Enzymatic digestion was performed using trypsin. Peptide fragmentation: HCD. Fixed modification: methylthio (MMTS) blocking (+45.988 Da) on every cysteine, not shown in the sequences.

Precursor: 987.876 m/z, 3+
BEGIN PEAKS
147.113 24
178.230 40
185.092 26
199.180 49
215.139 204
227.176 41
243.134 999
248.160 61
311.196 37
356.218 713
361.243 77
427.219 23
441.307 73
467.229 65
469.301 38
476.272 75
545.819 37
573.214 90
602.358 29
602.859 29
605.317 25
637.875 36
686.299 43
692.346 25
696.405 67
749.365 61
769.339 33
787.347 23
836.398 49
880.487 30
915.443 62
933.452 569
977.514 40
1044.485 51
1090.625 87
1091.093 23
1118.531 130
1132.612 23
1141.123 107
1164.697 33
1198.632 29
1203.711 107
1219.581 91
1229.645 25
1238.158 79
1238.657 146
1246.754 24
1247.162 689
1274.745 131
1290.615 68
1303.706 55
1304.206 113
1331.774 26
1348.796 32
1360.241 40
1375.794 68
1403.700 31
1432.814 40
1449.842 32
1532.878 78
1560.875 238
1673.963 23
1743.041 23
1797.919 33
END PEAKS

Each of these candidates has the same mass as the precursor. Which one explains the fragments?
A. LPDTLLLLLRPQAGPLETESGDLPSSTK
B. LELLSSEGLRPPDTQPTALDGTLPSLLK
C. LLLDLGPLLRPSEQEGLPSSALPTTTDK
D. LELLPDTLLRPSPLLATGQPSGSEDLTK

D

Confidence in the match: 99%
Marked peaks:
- y1, 147.113
- y2, 248.160
- y3, 361.243
- y4, 476.272
- y5, 605.317
- y6, 692.346
- y7, 749.365
- y8, 836.398
- y9, 933.452
- y9++, 467.229
- y11, 1118.531
- y12, 1219.581
- y13, 1290.615
- y14, 1403.700
- y18, 1797.919
- y19++, 977.514
- y22++, 1141.123
- y23++, 1198.632
- y24++, 1247.162
- y25++, 1303.706
- y26++, 1360.241
- b2, 243.134
- b3, 356.218
- b4, 469.301
- b10, 1164.697
- b16, 1743.041
- y9-H2O, 915.443
- y10-NH3, 1044.485
- y22-NH3++, 1132.612
- y24-H2O++, 1238.158
- y24-NH3++, 1238.657
- a2, 215.139
- a4, 441.307
- internal-PS, 185.092
- internal-LL-CO, 199.180
- internal-LL, 227.176
- internal-LPDT, 427.219
- internal-PSGSED, 573.214
- internal-PDTLLR, 696.405
- y25++ M+1, 1304.206